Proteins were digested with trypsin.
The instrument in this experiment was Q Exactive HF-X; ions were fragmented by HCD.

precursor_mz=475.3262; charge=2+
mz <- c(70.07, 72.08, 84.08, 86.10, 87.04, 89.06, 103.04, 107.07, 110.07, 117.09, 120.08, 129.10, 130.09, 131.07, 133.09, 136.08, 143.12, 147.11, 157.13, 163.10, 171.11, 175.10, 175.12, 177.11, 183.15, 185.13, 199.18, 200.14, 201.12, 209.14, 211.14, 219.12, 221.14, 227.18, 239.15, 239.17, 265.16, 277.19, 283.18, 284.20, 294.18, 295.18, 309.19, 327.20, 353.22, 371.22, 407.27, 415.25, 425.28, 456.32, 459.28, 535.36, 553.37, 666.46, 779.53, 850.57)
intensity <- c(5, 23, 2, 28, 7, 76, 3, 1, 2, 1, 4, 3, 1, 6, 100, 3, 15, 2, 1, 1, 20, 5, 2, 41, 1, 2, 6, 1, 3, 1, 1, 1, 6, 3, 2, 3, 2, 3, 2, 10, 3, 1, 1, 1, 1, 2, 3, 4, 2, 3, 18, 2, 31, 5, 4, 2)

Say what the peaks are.
147.11 -> y1 +K | 456.32 -> y4 +PVL | 553.37 -> y5 +P | 277.19 -> y5++ | 666.46 -> y6 +L | 779.53 -> y7 +L | 850.57 -> y8 +A | 171.11 -> b2 +VA | 284.20 -> b3 +L | 129.10 -> y1-H2O | 130.09 -> y1-NH3 | 143.12 -> a2 | 294.18 -> int PPV | 407.27 -> int LPPV | 70.07 -> imm(P) | 72.08 -> imm(V) | 84.08 -> imm(K-NH3) | 86.10 -> imm(L/I)

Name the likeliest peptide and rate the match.
VALLPPVLK
Confidence in the match: high
Other contenders: none in contention

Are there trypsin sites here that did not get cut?
Missed cleavages: none.

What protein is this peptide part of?
F-actin-uncapping protein LRRC16A (CARMIL1, Q5VZK9), residues 1294 to 1302.

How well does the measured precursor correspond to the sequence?
The mass error is +0.7 ppm, as the calculated m/z is 475.3259.